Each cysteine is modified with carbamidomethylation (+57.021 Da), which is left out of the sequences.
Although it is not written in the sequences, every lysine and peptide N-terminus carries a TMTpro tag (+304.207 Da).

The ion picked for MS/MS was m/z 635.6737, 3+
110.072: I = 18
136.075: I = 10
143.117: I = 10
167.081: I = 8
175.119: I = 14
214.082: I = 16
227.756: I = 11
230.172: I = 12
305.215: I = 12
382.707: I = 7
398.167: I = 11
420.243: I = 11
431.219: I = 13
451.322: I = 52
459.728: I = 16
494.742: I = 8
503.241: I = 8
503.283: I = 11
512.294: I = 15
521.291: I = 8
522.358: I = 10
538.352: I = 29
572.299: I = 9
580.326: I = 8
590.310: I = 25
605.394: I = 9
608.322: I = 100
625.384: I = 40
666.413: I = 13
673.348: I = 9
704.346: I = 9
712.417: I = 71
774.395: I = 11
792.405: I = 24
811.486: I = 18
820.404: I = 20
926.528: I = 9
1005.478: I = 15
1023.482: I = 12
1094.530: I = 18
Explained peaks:
mz,ion
451.322,y1 +K
538.352,y2 +S
625.384,y3 +S
712.417,y4 +S
811.486,y5 +V
420.243,b1 +D
521.291,b2 +T
608.322,b3 +S
792.405,b5 +PS
1094.530,b9
503.283,b2-18
590.310,b3-18
774.395,b5-18
1005.478,b8-18
580.326,a3
305.215,cleaved tag
Top candidate: DTSPSSGSAVSSSK, 0.99
Mass error: +0.5 ppm
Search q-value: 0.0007
Protein's organism: Homo sapiens

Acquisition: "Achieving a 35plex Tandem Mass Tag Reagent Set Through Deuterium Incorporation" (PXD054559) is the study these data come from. The sample was obtained from Homo sapiens. Experimental condition: material: cells. Proteins were proteolysed with trypsin. These are HCD spectra.